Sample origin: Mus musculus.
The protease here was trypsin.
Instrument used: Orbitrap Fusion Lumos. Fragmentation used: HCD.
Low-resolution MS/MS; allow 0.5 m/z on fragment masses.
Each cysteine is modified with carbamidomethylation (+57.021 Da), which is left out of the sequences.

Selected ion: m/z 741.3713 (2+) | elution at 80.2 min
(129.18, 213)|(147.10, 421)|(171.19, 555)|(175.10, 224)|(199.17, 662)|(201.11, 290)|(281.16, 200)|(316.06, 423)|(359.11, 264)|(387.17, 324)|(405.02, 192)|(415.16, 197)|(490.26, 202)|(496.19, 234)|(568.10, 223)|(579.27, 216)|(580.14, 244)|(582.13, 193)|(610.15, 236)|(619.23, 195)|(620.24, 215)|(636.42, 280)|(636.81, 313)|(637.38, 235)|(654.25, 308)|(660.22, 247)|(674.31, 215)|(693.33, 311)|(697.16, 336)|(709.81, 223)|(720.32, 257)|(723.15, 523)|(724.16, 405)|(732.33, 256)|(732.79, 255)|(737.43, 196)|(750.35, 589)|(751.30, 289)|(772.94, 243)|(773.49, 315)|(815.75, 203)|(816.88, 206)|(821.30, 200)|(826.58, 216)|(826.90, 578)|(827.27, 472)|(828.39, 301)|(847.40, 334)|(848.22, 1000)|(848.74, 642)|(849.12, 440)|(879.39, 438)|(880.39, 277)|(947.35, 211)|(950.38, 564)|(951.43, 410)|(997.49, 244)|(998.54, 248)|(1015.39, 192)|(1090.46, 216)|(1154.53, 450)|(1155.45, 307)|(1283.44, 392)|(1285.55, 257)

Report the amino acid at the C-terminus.
Lysine (K).

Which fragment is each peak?
147.10 is y1, 171.19 is a2, 199.17 is b2, 619.23 is y5-NH3, 636.42 is y5, 693.33 is y6, 750.35 is y7, 751.30 is y7 13C, 879.39 is y8, 880.39 is y8 13C, 950.38 is y9, 951.43 is y9 13C, 1154.53 is y11, 1155.45 is y11 13C, 1283.44 is y12

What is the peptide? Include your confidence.
VVEGM(+15.99)AEGGFTQIK - 99%

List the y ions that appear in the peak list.
y1, y5, y6, y7, y8, y9, y11 and y12.

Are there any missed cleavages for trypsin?
No missed sites.

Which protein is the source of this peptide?
Pikachurin (Egflam, Q4VBE4), residues 716 to 729.